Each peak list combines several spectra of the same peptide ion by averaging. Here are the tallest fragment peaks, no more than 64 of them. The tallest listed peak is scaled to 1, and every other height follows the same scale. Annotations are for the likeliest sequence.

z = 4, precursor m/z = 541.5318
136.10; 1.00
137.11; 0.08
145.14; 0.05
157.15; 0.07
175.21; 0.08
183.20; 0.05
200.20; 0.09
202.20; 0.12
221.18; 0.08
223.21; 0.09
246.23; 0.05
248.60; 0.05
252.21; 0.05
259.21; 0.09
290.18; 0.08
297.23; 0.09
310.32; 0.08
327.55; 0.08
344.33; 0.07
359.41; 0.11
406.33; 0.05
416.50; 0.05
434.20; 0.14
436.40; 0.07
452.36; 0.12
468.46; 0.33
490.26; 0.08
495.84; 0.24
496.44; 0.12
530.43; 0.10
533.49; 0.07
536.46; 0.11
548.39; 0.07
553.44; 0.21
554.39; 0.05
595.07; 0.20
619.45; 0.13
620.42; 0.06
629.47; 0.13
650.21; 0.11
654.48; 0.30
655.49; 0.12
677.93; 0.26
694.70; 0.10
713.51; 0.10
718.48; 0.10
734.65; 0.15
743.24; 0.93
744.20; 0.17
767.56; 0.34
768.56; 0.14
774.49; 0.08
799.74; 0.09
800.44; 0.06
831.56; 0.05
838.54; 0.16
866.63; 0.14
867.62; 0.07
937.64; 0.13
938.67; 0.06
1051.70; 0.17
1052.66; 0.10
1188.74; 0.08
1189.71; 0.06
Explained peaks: 175.21 is y1, 246.23 is y2, 359.41 is y3, 496.44 is y4, 553.44 is y5, 654.48 is y6, 767.56 is y7, 866.63 is y8, 937.64 is y9, 1051.70 is y10, 1188.74 is y11, 595.07 is y11(2+), 694.70 is y13(2+), 743.24 is y14(2+), 495.84 is y14(3+), 799.74 is y15(2+), 533.49 is y15(3+), 619.45 is y18(3+), 145.14 is b2, 183.20 is b4(2+), 452.36 is b5, 157.15 is y1-H2O, 290.18 is b3-H2O, 136.10 is Y immonium, 554.39 is y5 iso1, 655.49 is y6 iso1, 768.56 is y7 iso1, 867.62 is y8 iso1, 938.67 is y9 iso1, 1052.66 is y10 iso1, 1189.71 is y11 iso1
First choice: GSYGSNLPAQHNAVLTGHLAR
Match probability: 99%
Other possibilities: none close
PTMs: none; Bond coverage: 18 of 20; Order not shown by the fragments: G1-S2, A9-Q10

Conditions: The material is from Zea mays. Dissociation method: HCD. Low-resolution MS/MS; allow 0.5 m/z on fragment masses.